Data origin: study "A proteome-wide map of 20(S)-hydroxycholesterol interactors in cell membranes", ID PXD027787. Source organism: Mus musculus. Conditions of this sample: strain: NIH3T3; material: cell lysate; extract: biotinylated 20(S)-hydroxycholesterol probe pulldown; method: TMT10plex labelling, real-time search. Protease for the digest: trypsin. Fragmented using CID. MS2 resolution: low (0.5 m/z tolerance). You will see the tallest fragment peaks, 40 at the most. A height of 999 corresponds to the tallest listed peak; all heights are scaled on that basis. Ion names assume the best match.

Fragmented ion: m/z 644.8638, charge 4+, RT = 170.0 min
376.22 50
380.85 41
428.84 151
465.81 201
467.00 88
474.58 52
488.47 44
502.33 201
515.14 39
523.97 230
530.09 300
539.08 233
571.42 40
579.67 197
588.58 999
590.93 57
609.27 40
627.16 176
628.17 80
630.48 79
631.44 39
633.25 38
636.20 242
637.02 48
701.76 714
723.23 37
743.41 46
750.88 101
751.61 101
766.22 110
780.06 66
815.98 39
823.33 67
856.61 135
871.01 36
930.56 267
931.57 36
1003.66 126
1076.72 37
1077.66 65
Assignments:
m/z 376.22: y1
m/z 380.85: y4^2+
m/z 523.97: y7^2+
m/z 539.08: b8^2+
m/z 571.42: b3
m/z 588.58: b9^2+
m/z 701.76: b11^2+ or y10^2+
m/z 743.41: y4-NH3
m/z 750.88: y11^2+
m/z 766.22: b12^2+
m/z 1003.66: y16^2+
m/z 1076.72: b8
Candidate: (tmt)-IVEAFGTEVLLENGDIDRK(tmt) [strong, 90%]
Precursor error: -0.1 ppm | Share of listed intensity explained: 48% | Bond coverage: 6 of 18 | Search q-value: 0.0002 | Protein: Dephospho-CoA kinase domain-containing protein (Dcakd, Q8BHC4) | Residues: 49-67 | Organism: Mus musculus | Measured neutral mass: 2575.426 Da